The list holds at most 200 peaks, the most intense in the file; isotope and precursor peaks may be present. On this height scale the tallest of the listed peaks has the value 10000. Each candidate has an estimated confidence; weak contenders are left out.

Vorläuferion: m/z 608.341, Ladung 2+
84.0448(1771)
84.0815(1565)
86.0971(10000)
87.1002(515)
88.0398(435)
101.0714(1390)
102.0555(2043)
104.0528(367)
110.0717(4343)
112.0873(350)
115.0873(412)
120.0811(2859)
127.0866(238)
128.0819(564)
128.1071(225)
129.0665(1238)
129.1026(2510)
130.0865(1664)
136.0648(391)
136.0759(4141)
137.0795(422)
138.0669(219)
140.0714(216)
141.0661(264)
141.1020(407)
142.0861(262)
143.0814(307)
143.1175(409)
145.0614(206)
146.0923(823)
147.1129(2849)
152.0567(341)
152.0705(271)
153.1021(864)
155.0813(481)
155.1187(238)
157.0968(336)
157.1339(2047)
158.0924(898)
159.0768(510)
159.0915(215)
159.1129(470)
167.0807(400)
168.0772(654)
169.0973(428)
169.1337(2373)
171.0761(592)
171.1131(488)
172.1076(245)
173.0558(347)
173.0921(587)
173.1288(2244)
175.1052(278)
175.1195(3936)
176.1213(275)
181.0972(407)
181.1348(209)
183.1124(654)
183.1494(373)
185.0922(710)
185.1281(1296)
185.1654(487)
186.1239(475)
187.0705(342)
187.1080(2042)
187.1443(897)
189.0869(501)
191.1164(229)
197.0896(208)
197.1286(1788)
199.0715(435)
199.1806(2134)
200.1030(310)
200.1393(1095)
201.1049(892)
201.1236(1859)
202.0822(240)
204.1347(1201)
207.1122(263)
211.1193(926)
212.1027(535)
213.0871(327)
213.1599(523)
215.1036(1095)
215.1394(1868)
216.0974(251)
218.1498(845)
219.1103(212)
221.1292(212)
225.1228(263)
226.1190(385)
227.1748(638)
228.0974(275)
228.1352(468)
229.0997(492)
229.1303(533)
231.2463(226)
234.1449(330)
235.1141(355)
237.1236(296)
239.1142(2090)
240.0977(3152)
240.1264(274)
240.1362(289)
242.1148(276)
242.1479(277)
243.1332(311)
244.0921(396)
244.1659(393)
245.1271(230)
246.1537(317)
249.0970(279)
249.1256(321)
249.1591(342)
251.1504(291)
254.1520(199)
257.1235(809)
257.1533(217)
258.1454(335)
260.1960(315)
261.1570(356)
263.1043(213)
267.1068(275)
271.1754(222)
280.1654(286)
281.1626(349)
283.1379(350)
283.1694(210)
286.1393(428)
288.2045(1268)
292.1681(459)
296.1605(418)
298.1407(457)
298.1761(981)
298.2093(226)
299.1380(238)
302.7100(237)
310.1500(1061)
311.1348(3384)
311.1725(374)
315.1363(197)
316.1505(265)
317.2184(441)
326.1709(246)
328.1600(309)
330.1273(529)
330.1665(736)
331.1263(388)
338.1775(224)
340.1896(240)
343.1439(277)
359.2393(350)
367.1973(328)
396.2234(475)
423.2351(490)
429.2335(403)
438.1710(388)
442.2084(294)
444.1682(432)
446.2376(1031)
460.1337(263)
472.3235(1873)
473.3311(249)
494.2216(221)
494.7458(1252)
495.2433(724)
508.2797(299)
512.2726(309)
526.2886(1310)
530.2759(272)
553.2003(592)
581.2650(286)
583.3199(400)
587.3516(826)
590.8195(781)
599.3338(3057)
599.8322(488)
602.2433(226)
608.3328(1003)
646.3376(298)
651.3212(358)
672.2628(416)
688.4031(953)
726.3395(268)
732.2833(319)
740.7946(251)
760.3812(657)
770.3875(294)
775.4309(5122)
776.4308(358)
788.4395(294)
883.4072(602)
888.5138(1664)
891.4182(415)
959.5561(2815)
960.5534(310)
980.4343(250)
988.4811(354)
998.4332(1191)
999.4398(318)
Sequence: QQAISTDILAR [firm, 99%]
Calculated monoisotopic mass: 1214.6619 Da; Explained intensity: 33%; Bond coverage: 9 of 10; Residues whose order the peaks leave open: none
Assignments: 175.1195 [y1 +R], 246.1537 [y2 +A], 359.2393 [y3 +L], 472.3235 [y4 +I], 587.3516 [y5 +D], 688.4031 [y6 +T], 775.4309 [y7 +S], 888.5138 [y8 +I], 959.5561 [y9 +A], 257.1235 [b2 +QQ], 328.1600 [b3 +A], 158.0924 [y1-NH3], 239.1142 [b2-H2O], 240.0977 [b2-NH3], 310.1500 [b3-H2O], 311.1348 [b3-NH3], 423.2351 [b4-H2O], 726.3395 [b7-H2O], 101.0714 [a1], 229.1303 [a2], 599.3338 [parent-H2O++], 330.1665 [TDI internal], 84.0448 [Imm-Q-NH3], 86.0971 [Imm-L/I], 88.0398 [Imm-D], 112.0873 [Imm-R-NH3], 87.1002 [Imm-L/I isotope], 176.1213 [y1 isotope], 473.3311 [y4 isotope], 599.8322 [parent-H2O++ isotope], 776.4308 [y7 isotope], 960.5534 [y9 isotope]

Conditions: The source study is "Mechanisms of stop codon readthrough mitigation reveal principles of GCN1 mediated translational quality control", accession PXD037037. The study's record names Caenorhabditis elegans and Homo sapiens. The sample was digested using trypsin. Recorded with HCD fragmentation (instrument: Q Exactive HF).